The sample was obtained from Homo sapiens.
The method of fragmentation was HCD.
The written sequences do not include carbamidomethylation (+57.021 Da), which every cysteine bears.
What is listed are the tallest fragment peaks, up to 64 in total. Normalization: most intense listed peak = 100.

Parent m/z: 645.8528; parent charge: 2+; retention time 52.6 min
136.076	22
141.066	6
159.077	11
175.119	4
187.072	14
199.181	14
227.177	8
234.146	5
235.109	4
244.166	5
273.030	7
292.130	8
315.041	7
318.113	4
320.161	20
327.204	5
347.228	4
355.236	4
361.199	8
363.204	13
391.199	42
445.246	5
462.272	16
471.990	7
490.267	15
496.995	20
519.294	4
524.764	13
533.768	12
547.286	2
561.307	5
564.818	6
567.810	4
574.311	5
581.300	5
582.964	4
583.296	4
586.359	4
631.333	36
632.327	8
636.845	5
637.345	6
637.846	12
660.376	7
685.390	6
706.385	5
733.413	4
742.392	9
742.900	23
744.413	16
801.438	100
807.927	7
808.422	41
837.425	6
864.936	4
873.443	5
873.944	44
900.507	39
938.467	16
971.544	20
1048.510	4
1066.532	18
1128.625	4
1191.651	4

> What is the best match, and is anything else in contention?
VGYAVGLGNVWR
Certainty: 0.99
Not ruled out: none found

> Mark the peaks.
136.076 [immonium Y], 175.119 [y1], 235.109 [internal-YA], 292.130 [internal-GYA], 320.161 [b3], 327.204 [internal-VGLG], 361.199 [y2], 363.204 [a4], 391.199 [b4], 462.272 [a5], 490.267 [b5], 519.294 [a6], 547.286 [b6], 567.810 [y10^2], 574.311 [y4], 631.333 [y5], 636.845 [parent-H2O^2], 637.345 [parent-NH3^2], 660.376 [b7], 744.413 [y6], 801.438 [y7], 900.507 [y8], 971.544 [y9]

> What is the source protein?
Sodium- and chloride-dependent glycine transporter 1 (SLC6A9, P48067), residues 114 to 125; number of other genes with the same peptide: 1.